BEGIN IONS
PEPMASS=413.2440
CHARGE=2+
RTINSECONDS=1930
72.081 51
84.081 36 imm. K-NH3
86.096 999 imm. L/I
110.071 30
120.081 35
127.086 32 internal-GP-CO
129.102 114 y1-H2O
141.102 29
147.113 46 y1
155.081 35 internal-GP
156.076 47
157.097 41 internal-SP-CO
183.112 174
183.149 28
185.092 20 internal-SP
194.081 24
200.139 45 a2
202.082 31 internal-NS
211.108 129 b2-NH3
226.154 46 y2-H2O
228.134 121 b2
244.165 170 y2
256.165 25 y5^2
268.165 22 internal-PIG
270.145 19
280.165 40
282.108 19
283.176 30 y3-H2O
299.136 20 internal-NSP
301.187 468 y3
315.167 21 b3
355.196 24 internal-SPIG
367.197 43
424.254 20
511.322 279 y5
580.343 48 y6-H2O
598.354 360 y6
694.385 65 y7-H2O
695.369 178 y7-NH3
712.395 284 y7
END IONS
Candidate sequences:
1) LNSPIGPK - 0.99
Formula: C37H64N10O11 | Intensity explained: 87% | Bonds covered: 6 of 7 | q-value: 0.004 | Protein: Mitochondrial pyruvate carrier 1 (MPC1, Q949R9) | Position in protein: 10-17 | Species: Arabidopsis thaliana | Precursor neutral mass: 824.473 Da | Peptide ends: one end was not made by the enzyme | Order taken from the database: P4-I5

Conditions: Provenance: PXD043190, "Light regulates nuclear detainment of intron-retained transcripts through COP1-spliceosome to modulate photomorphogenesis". Species sampled: Arabidopsis thaliana. Sample details: genotype: DCS2 overexpression (YFP tag); treatment: immunoprecipitation bait DCS2 (YFP tag). Proteins were proteolysed with trypsin. Note that the data were acquired on Orbitrap Fusion with HCD fragmentation.